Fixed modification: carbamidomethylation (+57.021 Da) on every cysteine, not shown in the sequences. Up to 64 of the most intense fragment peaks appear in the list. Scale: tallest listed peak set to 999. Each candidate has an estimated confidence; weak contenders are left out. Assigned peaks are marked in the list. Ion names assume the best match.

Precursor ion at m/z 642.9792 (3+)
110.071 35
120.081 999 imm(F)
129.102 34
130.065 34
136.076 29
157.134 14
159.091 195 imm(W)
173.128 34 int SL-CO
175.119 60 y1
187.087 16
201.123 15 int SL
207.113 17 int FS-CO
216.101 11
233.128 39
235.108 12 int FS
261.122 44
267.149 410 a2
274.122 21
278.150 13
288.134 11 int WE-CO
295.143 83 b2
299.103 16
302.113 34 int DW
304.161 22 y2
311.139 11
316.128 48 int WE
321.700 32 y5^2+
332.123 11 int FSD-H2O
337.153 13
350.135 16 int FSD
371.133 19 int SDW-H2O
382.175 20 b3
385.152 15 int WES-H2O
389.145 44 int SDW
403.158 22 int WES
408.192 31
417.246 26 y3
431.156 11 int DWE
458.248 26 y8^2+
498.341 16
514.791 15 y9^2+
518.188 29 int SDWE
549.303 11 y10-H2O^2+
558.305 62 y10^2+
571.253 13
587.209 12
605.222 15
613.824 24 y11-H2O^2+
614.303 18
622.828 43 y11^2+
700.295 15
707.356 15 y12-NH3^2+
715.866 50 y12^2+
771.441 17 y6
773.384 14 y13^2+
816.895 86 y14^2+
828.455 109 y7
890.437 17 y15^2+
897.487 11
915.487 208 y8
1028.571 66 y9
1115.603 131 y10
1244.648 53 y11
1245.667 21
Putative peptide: FFSDWESLSGEPKLER 0.99
Error: -0.1 ppm; Matched intensity: 87%; Backbone bonds with an ion: 14 of 15; Protein's organism: Homo sapiens; Measured neutral mass: 1925.916 Da; Order not fixed by the main ion series: P12-K13

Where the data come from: Source organism: Homo sapiens. Experimental condition: material: urine; clinical group: healthy; extract: protein fraction (ultrafiltration retentate, digested); fraction: fraction 6; method: LC-MS/MS, Q Exactive. Peptide fragmentation: HCD.